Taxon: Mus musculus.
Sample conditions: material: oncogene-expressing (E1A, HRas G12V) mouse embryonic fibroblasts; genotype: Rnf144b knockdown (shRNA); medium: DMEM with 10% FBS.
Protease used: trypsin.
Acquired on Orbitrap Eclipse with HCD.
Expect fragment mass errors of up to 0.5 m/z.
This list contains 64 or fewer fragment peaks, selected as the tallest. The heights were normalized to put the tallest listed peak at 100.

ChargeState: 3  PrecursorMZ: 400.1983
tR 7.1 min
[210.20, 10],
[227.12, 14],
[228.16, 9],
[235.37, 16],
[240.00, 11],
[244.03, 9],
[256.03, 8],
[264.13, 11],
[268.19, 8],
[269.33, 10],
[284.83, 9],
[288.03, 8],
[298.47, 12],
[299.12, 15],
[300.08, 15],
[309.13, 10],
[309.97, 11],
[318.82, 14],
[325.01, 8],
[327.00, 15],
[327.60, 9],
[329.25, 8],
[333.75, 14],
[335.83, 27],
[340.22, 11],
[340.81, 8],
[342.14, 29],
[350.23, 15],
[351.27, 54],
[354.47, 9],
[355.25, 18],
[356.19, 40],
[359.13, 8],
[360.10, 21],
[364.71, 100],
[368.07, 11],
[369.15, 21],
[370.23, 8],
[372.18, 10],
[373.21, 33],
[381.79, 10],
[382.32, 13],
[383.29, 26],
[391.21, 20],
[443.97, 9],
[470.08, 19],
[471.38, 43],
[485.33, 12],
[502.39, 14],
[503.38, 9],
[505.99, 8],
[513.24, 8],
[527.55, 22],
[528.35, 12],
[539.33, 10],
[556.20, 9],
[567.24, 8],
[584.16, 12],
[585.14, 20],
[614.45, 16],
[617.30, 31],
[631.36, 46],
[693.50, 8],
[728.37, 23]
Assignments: 373.21 [y3], 470.08 [y4], 614.45 [y6], 728.37 [y8], 364.71 [y8²⁺], 299.12 [b3], 356.19 [b4], 471.38 [b5], 585.14 [b7]
Proposed sequence: RAAGDGGSGPPEK - 99%
Formula: C48H79N17O19
Explained intensity: 28%
Bonds covered: 6 of 12
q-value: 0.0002
From protein: E3 ubiquitin-protein ligase BRE1B (Rnf40, Q3U319)
Location: 8-20
Taxon: Mus musculus
Measured neutral mass: 1197.573 Da